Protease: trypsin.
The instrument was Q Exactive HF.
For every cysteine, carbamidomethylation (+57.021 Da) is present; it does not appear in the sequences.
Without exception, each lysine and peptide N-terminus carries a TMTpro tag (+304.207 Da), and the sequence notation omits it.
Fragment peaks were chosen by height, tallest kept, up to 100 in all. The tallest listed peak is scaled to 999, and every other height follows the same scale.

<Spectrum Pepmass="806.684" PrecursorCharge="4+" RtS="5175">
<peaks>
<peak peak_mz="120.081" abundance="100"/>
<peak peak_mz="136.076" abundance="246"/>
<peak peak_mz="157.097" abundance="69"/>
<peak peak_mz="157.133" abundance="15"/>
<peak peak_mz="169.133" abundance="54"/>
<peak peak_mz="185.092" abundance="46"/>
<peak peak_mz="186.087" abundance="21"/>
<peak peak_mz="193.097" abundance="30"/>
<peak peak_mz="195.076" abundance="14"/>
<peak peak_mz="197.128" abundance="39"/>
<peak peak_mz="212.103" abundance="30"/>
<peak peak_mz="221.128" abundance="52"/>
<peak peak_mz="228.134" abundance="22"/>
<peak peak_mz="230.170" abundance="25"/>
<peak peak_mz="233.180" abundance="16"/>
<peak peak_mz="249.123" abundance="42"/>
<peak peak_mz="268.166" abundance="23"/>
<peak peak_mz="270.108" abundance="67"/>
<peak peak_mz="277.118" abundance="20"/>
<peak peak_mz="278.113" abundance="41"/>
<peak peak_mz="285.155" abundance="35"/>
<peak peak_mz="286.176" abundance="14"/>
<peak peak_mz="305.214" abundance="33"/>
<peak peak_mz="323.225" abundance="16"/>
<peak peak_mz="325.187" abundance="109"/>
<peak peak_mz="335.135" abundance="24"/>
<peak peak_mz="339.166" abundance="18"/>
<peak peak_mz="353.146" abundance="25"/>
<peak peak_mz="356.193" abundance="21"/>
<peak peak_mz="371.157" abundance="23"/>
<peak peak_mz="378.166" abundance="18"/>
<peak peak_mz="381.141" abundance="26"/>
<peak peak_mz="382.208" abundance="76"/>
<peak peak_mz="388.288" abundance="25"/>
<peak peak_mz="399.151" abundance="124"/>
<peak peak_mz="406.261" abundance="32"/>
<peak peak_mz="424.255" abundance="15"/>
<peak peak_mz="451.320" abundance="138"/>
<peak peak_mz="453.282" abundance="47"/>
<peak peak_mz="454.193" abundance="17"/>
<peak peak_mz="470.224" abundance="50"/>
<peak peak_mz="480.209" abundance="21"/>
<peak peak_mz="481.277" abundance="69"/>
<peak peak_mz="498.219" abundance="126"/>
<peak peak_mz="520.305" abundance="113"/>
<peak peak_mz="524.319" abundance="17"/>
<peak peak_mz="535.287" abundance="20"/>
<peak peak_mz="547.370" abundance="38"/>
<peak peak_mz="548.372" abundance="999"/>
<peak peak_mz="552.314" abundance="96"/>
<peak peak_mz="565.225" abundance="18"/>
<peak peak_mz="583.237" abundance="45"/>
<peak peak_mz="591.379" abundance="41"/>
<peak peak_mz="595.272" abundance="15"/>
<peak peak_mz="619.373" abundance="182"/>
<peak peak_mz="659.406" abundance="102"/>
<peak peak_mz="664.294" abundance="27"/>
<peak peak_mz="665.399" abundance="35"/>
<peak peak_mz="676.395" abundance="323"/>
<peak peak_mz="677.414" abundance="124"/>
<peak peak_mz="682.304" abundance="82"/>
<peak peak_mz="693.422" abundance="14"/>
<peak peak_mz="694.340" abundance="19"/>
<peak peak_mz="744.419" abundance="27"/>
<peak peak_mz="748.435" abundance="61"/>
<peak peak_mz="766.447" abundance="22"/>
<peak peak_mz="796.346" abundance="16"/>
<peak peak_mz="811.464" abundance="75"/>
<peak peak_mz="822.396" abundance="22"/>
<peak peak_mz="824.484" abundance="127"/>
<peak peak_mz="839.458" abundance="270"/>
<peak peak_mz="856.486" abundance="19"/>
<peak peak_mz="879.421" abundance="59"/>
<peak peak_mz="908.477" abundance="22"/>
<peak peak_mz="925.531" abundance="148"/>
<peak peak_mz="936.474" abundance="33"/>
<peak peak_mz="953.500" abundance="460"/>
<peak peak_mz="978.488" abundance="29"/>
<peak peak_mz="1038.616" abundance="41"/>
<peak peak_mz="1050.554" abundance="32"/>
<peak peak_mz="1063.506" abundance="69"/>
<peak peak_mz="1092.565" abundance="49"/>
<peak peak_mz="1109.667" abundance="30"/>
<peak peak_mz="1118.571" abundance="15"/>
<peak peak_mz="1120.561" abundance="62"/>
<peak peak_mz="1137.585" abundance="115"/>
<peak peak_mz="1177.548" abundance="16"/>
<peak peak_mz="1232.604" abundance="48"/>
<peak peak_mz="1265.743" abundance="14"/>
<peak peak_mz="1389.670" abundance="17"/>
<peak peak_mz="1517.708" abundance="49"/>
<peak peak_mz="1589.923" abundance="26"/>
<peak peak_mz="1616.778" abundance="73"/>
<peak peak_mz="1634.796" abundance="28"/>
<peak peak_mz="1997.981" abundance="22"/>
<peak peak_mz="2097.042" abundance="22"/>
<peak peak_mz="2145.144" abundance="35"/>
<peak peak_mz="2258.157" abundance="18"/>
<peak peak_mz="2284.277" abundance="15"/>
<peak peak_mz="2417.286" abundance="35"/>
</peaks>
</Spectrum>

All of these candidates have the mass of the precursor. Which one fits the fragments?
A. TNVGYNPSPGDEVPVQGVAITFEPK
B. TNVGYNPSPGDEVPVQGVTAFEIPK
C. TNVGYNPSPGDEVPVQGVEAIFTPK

Answer A: TNVGYNPSPGDEVPVQGVAITFEPK. Matched b and y fragment ions: 17 for A, 14 for B and 14 for C.

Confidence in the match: 0.99
Fragment annotation: {"548.37": "y_2", "953.50": "b_6", "676.40": "b_4", "839.46": "b_5", "136.08": "imm Y", "619.37": "b_3", "925.53": "y_5", "451.32": "y_1", "824.48": "y_4", "498.22": "int PGDEV", "677.41": "y_3", "399.15": "int PGDE", "1137.59": "b_8", "520.31": "b_2", "325.19": "int PVQ", "659.41": "y_3-18", "120.08": "imm F", "552.31": "int PVQGVA", "382.21": "int PVQG", "811.46": "a_5", "1616.78": "b_13-18", "481.28": "int PVQGV", "157.10": "int VG", "270.11": "int PGD", "1120.56": "b_8-17", "169.13": "int VP-28", "221.13": "int TF-28", "1517.71": "b_12-18", "185.09": "int PS", "583.24": "int PSPGDE", "249.12": "int TF", "278.11": "int YN", "591.38": "a_3", "1038.62": "y_6", "197.13": "int VP", "285.16": "int VQG", "936.47": "b_6-17", "305.21": "tag ion", "406.26": "b_1", "1050.55": "b_7", "212.10": "int NP", "1634.80": "b_13", "1589.92": "y_12", "335.14": "int GYN", "268.17": "int AIT-18", "1997.98": "b_17-18", "2097.04": "b_18-18", "228.13": "int VQ", "186.09": "int QG", "356.19": "int QGVA", "277.12": "int FE", "339.17": "int PSPG", "378.17": "int TFE", "1389.67": "b_11-17", "454.19": "int PSPGD", "595.27": "int PGDEVP", "424.26": "int VPVQ", "1265.74": "y_9", "286.18": "int AIT"}